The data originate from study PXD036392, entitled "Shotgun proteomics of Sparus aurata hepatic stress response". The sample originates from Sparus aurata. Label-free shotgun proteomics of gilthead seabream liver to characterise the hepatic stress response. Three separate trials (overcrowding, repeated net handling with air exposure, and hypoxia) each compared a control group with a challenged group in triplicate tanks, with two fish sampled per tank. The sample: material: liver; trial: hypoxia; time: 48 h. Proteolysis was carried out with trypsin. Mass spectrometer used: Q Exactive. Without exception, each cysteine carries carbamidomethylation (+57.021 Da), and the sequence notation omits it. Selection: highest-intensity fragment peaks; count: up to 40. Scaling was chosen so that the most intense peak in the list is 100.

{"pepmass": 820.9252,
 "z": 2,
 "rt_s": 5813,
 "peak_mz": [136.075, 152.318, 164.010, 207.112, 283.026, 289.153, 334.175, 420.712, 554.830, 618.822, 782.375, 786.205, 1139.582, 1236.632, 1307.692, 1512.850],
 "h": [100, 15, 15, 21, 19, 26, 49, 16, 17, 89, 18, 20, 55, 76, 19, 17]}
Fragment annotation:
782.38,y6
1139.58,y9 +PLF
1236.63,y10 +P
618.82,y10++
334.18,b3 +VAY
136.08,imm(Y)
Matches:
#1 VAYAPPLFNQTYTR, 0.90
Molecular formula: C77H113N19O21; Mass error: +0.0 ppm; Bonds covered: 4 of 13; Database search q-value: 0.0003; Protein: Protein FAM151A (FAM151A, A0A671XTI7); Position in protein: 128-141; Order taken from the database: V1-Y3, P6-F8, N9-R14